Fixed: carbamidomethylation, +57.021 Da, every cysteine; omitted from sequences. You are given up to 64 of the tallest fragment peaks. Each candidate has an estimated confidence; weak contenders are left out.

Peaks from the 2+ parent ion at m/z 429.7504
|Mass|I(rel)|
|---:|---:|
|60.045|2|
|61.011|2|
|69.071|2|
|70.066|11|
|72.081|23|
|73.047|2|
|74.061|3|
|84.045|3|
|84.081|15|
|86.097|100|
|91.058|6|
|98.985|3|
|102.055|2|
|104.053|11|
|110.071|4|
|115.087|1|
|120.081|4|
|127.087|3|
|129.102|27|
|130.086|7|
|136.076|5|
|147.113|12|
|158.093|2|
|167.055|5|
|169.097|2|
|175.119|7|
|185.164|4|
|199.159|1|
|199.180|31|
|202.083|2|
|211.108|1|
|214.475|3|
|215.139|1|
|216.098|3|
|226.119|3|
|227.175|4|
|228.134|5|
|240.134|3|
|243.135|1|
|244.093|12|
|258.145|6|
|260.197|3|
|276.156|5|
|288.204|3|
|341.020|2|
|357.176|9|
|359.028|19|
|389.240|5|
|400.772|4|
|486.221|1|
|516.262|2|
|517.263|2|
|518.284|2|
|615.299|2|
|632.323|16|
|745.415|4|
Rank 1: LINEIEK
Match confidence: 0.99
Modified residues: none
Formula: C38H67N9O13
Calculated monoisotopic mass: 857.4858 Da
Share of listed intensity explained: 65%
Protein: STI1/HOP DP domain-containing protein (DPMN_087679, A0A9D4QVU0)
Position in protein: 352-358
Organism: Dreissena polymorpha
Measured neutral mass: 857.486 Da
Order taken from the database: none
Assigned peaks: 84.045 -> E-H2O immonium | 84.081 -> K-NH3 immonium | 86.097 -> L/I immonium | 102.055 -> E immonium | 129.102 -> y1-H2O | 130.086 -> y1-NH3 | 147.113 -> y1 | 199.180 -> a2 | 215.139 -> int. EI-CO | 216.098 -> int. NE-CO | 227.175 -> b2 | 228.134 -> int. IN | 243.135 -> int. EI | 244.093 -> int. NE | 258.145 -> y2-H2O | 276.156 -> y2 | 357.176 -> int. INE | 389.240 -> y3 | 486.221 -> int. NEIE | 518.284 -> y4 | 615.299 -> y5-NH3 | 632.323 -> y5 | 745.415 -> y6

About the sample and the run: This sample is of Dreissena polymorpha origin. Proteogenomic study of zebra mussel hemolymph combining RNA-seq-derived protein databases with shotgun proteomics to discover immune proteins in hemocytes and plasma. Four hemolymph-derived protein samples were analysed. Cleavage enzyme: trypsin. Note that the instrument was Q Exactive.